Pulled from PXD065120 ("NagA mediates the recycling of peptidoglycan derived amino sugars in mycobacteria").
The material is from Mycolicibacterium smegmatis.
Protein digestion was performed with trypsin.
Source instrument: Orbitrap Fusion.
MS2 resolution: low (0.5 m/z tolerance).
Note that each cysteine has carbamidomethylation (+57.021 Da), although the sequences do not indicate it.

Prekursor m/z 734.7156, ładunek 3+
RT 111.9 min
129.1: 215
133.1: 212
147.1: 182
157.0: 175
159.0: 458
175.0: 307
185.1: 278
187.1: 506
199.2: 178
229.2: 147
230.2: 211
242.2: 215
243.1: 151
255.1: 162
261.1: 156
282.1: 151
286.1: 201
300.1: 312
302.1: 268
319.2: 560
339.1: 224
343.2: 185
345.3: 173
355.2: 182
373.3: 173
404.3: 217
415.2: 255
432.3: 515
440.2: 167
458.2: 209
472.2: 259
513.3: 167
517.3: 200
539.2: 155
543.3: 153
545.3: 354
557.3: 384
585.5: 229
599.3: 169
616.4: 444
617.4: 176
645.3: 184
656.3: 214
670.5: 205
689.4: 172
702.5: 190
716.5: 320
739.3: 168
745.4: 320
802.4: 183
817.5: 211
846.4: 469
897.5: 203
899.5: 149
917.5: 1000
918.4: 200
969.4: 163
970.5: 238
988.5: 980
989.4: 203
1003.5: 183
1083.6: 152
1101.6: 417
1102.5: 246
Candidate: DAIDGLATCALLAATEALLGDK (prob. 0.99)
Modifications: only the fixed ones; Calculated mass: 2201.1249 Da; Precursor mass error: +0.0 ppm; Intensity explained: 57%; Bonds covered: 15 of 21; Source protein: Putative aminotransferase MSMEG_6286/MSMEI_6121 (MSMEG_6286, A0R5R7); Position in protein: 407-428; Organism: Mycolicibacterium smegmatis; Order not shown by the fragments: D1-A2, L6-A7, T8-L11, G20-D21
Peak annotations: y1 at 147.1, y3 at 319.2, y4 at 432.3, y5 at 545.3, y6 at 616.4, y7 at 745.4, y7++ at 373.3, y8 at 846.4, y9 at 917.5, y10 at 988.5, y11 at 1101.6, b2 at 187.1, b3 at 300.1, b4 at 415.2, b5 at 472.2, b7 at 656.3, y1-H2O at 129.1, y3-NH3 at 302.1, a2 at 159.0, a6 at 557.3, y9-H2O or b9-H2O at 899.5, b10-H2O or y10-H2O at 970.5, b11-H2O or y11-H2O at 1083.6, y6 isotope at 617.4, y9 isotope at 918.4, y10 isotope at 989.4, y11 isotope at 1102.5